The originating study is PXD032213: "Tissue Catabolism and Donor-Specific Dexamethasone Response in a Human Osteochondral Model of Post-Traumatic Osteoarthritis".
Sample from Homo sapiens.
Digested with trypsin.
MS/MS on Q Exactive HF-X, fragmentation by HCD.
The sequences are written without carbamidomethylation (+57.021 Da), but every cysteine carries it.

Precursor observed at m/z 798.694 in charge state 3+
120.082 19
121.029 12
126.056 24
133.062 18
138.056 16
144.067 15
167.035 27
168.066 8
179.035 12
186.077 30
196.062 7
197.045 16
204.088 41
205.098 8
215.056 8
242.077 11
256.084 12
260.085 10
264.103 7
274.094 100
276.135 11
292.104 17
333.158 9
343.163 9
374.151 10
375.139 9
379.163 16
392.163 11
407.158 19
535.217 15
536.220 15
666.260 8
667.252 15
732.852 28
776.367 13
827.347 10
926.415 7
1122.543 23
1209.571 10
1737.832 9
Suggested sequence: SVSPSASPVVCYQSNR with O-linked sugar of composition HexNAc1Hex1NeuAc1 (+656.228 Da) (unlocalised) (0.90)
Labelled peaks:
138.06  ox HexNAc fragment
144.07  ox HexNAc fragment
168.07  ox HexNAc-2H2O
186.08  ox HexNAc-H2O
204.09  ox HexNAc
274.09  ox NeuAc-H2O
292.10  ox NeuAc
343.16  int(SPSA)
379.16  int(YQS)
732.85  y13^2
776.37  y14^2
827.35  y6
926.42  y7
1122.54  y9
1209.57  y10
1737.83  Y0